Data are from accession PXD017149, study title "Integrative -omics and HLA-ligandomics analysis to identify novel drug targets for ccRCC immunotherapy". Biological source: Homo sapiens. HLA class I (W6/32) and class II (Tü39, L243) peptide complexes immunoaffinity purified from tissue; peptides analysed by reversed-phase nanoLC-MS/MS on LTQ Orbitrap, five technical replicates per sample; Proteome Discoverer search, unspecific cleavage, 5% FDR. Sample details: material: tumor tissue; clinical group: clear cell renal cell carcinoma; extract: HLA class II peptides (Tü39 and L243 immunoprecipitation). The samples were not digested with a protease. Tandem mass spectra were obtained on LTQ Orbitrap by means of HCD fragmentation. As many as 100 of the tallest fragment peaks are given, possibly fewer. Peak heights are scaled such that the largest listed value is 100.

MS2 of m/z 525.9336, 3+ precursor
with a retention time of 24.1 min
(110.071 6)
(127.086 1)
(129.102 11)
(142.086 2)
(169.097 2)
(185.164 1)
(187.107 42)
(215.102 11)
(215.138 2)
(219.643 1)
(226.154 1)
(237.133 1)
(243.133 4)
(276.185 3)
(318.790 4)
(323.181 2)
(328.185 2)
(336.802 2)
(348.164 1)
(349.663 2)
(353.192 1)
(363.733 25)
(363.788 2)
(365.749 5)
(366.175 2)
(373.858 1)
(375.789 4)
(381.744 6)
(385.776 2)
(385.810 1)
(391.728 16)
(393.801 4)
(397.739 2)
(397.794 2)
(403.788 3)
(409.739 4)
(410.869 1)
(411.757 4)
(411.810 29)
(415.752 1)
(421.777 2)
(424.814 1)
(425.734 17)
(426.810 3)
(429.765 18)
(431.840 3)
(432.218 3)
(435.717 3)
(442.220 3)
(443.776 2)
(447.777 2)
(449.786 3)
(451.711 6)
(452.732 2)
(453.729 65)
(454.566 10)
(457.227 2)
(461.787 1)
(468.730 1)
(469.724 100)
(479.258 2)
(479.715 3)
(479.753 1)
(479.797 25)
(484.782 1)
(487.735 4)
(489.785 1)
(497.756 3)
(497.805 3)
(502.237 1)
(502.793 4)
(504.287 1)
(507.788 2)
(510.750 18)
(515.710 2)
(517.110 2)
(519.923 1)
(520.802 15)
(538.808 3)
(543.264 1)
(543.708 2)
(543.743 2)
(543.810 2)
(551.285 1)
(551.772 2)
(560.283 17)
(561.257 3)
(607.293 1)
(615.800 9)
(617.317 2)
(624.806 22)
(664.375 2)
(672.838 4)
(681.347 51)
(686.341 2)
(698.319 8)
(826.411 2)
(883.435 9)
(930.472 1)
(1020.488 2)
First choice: DVIEVHGKHEERQ (confidence 0.99)
Modified residues: none | Elemental formula: C66H106N22O23 | Theoretical neutral mass: 1574.7801 Da | Error: -0.7 ppm | Matched intensity: 34% | Backbone bonds with an ion: 9 of 12 | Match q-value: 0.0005 | Protein match: Alpha-crystallin B chain (CRYAB, P02511) | Position in protein: 96-108 | Order taken from the database: D1-V2, E11-Q13
Interpreted peaks:
432.218 → y3
561.257 → y4
698.319 → y5
349.663 → y5 2+
826.411 → y6
883.435 → y7
442.220 → y7 2+
1020.488 → y8
510.750 → y8 2+
560.283 → y9 2+
624.806 → y10 2+
681.347 → y11 2+
454.566 → y11 3+
215.102 → b2
328.185 → b3
457.227 → b4
502.237 → y8-NH3 2+
551.772 → y9-NH3 2+
615.800 → y10-H2O 2+
672.838 → y11-NH3 2+
187.107 → a2
519.923 → precursor-H2O 3+
323.181 → internal HGK
348.164 → internal EVH-H2O
366.175 → internal EVH
479.258 → internal IEVH
110.071 → imm. H